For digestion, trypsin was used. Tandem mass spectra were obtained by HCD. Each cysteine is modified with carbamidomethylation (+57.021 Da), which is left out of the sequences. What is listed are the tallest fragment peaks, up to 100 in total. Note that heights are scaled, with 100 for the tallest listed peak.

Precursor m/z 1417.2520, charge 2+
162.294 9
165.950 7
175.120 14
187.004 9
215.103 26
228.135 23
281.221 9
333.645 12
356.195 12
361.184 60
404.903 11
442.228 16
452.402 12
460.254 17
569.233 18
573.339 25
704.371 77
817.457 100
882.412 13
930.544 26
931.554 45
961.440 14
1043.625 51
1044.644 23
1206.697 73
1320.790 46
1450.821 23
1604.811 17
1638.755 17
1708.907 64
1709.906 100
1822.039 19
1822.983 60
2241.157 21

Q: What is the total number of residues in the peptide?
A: 24 residues long.

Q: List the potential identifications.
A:
1. DVVQQNNTLIEEMLYLIIMLVGER (prob. 99%)

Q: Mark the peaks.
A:
175.120,y1
361.184,y3
460.254,y4
573.339,y5
704.371,y6
817.457,y7
930.544,y8
1043.625,y9
1206.697,y10
1450.821,y12
1708.907,y14
215.103,b2
442.228,b4
882.412,b8-NH3
228.135,internal-VQ
356.195,internal-VQQ
1709.906,y14 13C

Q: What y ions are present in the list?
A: y1, y3, y4, y5, y6, y7, y8, y9, y10, y12 and y14.

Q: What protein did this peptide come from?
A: E3 ubiquitin-protein ligase UBR2 (UBR2, Q8IWV8), residues 741 to 764.